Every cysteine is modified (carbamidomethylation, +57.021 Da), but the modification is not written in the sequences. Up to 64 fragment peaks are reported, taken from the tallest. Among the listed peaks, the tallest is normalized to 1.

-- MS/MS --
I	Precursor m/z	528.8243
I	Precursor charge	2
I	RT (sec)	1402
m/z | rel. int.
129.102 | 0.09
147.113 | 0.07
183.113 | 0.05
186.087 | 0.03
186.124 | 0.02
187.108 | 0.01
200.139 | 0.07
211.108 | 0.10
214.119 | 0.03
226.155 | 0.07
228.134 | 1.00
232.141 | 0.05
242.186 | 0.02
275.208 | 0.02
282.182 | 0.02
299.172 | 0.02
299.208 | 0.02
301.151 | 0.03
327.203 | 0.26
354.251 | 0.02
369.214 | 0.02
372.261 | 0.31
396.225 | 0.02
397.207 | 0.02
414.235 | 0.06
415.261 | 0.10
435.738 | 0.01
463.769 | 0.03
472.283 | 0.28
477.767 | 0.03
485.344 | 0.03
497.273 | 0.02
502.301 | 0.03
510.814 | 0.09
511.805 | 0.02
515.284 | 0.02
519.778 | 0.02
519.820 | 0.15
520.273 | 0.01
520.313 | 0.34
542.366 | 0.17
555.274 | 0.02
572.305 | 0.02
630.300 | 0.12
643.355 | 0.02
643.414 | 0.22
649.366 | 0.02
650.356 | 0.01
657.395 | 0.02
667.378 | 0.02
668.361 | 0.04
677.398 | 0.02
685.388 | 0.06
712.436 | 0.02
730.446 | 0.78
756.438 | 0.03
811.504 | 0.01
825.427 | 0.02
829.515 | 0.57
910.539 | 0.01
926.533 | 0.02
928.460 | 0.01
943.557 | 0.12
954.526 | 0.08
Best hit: LNVSTGLPKK
Confidence: 99%
Runners-up: -
Molecular formula: C47H85N13O14
Calculated monoisotopic mass: 1055.6339 Da
Mass error: +0.1 ppm
Share of listed intensity explained: 88%
Precursor neutral mass: 1055.634 Da
Identified fragments: 228.13 b2, 730.45 y7, 829.52 y8, 520.31 parent-NH3++, 372.26 y3, 472.28 y9++, 327.20 b3, 643.41 y6, 542.37 y5, 519.82 parent-H2O++, 943.56 y9, 415.26 y8++, 211.11 b2-NH3, 129.10 y1-H2O, 147.11 y1, 200.14 a2, 226.16 int PK, 685.39 b7, 414.24 b4, 668.36 b7-NH3, 485.34 y4, 463.77 y9-NH3++, 301.15 int NVS, 214.12 int NV, 299.21 a3, 657.40 a7, 186.12 int NV-CO, 397.21 b4-NH3, 572.31 b6, 497.27 b5-H2O, 396.23 b4-H2O, 712.44 y7-H2O, 926.53 y9-NH3, 667.38 b7-H2O, 275.21 y2, 354.25 y3-H2O, 515.28 b5, 369.21 int TGLP, 555.27 b6-NH3, 811.50 y8-H2O, 910.54 b9, 187.11 int VS

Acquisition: Conditions of this sample: run type: standard. Precursor fragmentation: HCD. Material: synthetic peptides.